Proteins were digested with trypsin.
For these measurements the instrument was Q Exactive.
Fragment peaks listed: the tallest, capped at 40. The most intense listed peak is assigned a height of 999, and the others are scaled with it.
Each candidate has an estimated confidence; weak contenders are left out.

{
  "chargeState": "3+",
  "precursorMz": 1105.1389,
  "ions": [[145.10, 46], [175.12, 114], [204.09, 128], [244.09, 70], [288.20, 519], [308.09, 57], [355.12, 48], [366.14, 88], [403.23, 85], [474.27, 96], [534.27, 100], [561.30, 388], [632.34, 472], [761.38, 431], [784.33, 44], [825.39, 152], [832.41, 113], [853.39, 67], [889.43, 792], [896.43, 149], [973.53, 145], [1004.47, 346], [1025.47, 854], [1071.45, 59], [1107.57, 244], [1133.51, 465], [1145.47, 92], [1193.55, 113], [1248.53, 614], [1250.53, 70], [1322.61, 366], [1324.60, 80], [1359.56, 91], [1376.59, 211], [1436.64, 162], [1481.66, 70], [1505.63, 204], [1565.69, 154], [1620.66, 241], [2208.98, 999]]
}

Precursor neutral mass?
The value is 3312.395 Da, the product of (m/z − 1.00728) and 3.

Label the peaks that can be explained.
| m/z | ion |
|---|---|
| 145.10 | a2 |
| 175.12 | y1 |
| 244.09 | internal-EN |
| 288.20 | y2 |
| 403.23 | y3 |
| 474.27 | y4 |
| 534.27 | internal-PHVAE |
| 561.30 | y5 |
| 632.34 | y6 |
| 761.38 | y7 |
| 825.39 | b8 |
| 832.41 | y8 |
| 889.43 | y9 |
| 896.43 | b9 |
| 1004.47 | y10 |
| 1025.47 | b10 |
| 1071.45 | y30³⁺ |
| 1133.51 | y11 |
| 1193.55 | b12 |
| 1248.53 | y12 |
| 1322.61 | b13 |
| 1359.56 | y13-NH3 |
| 1376.59 | y13 |
| 1436.64 | b14 |
| 1505.63 | y14 |
| 1565.69 | b15 |
| 1620.66 | y15 |

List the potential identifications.
TAMSTPHVAEPAENEQDEQDEN(deam)GAEASADLR
Chance of being right: 99%